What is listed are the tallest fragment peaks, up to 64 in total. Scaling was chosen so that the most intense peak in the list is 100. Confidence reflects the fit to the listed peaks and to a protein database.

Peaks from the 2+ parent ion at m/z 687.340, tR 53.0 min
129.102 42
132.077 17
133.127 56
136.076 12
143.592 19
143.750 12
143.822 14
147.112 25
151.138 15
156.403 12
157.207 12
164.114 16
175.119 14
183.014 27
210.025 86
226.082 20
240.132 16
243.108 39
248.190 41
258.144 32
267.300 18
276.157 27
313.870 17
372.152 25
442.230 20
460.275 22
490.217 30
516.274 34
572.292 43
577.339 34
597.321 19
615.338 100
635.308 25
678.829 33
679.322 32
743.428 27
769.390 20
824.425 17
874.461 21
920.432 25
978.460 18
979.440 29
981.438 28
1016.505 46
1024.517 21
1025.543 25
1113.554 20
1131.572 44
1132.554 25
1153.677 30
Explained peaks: 129.102 = y(1)-H2O | 147.112 = y(1) | 226.082 = b(2)-NH3 | 243.108 = b(2) | 258.144 = y(2)-H2O | 276.157 = y(2) | 372.152 = b(3) | 597.321 = y(5)-H2O | 615.338 = y(5) | 678.829 = p-NH3++ | 743.428 = y(6) | 874.461 = y(7) | 1113.554 = y(9)-H2O | 1131.572 = y(9)
Best match: NQEQMKPLEEK - 99%
PTMs: none
Calculated mass: 1372.6657 Da
Share of listed intensity explained: 34%
Cleavages seen: 7 of 10
Taxon: Homo sapiens
Precursor neutral mass: 1372.665 Da
Order taken from the database: N1-Q2, P7-E9

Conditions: This one is from Homo sapiens. Experimental condition: strain: HEK293T; material: cells; extract: FLAG pull-down of PP7-tagged RNA. Digestion of the proteins employed trypsin. MS/MS on Orbitrap Fusion, fragmentation by HCD.